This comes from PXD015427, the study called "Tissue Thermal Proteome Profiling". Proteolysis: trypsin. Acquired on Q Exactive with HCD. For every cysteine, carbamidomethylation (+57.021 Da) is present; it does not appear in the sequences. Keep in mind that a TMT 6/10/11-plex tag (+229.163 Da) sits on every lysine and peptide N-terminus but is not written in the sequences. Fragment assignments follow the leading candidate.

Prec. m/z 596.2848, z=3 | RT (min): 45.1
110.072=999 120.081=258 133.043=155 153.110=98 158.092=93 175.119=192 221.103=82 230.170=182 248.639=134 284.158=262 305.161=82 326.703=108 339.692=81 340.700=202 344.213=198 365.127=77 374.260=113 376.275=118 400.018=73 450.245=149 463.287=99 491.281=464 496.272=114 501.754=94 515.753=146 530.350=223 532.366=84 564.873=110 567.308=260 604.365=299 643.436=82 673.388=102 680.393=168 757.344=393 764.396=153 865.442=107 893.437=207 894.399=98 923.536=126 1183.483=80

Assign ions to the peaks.
imm(H) at 110.072; imm(F) at 120.081; imm(C(cam)) at 133.043; y1-NH3 at 158.092; y1 at 175.119; tag ion at 230.170; y2-NH3 at 305.161; b1 at 344.213; internal-CFG at 365.127; y4 at 450.245; a2 at 463.287; b2 at 491.281; b6^2+ at 515.753; b3 at 604.365; y6 at 757.344; b4 at 764.396; a5 at 865.442; b5 at 893.437; y7 at 894.399; y9 at 1183.483

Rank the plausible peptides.
NFICEHCFGAFR (confidence 99%)

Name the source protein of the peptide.
Zinc finger protein 740 (Znf740, A0A8I5ZWP1), residues 100 to 111.

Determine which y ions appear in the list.
y1, y4, y6, y7 and y9.

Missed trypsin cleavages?
Missed cleavages: none.